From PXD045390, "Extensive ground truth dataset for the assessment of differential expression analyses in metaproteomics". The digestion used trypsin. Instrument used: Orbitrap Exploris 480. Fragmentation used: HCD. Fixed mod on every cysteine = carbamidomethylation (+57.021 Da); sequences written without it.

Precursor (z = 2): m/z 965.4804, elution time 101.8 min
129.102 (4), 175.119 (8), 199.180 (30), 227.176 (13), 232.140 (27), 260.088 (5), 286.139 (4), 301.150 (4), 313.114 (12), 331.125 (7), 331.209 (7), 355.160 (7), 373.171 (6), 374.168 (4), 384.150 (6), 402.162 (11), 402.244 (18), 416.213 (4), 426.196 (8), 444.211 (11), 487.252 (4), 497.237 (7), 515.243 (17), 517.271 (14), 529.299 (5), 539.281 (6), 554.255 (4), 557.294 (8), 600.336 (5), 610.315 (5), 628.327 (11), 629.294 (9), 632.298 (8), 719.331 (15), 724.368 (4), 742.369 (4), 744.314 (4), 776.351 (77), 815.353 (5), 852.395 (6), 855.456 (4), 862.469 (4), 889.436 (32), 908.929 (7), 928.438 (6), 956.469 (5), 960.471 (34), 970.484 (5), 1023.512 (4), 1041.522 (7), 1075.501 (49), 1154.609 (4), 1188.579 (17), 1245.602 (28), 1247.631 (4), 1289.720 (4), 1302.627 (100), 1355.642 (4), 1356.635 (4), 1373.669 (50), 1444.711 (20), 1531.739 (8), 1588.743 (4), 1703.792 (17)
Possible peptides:
- LLDGSAAGGLDALGSDDAVGR | 0.99
Modified residues: none; Molecular formula: C79H132N24O32; Monoisotopic mass: 1928.9439 Da; Error: +1.2 ppm; Bond coverage: 20 of 20; Observed mass: 1928.946 Da; Order taken from the database: none
Ion assignments:
175.119: y1
199.180: a2
227.176: b2
232.140: y2
260.088: int(DGS)
286.139: int(LDG)
331.125: int(DGSA)
331.209: y3
373.171: int(LDGS)
402.244: y4
517.271: y5
529.299: a6
539.281: b6-H2O
557.294: b6
600.336: a7
610.315: b7-H2O
628.327: b7
632.298: y6
719.331: y7
724.368: b9-H2O
742.369: b9
776.351: y8
852.395: y19^2+
855.456: b10
889.436: y9
908.929: y20^2+
956.469: parent-H2O^2+
960.471: y10
970.484: b11
1023.512: b12-H2O
1041.522: b12
1075.501: y11
1154.609: b13
1188.579: y12
1245.602: y13
1302.627: y14
1355.642: y15-H2O
1356.635: y15-NH3
1373.669: y15
1444.711: y16
1531.739: y17
1588.743: y18
1703.792: y19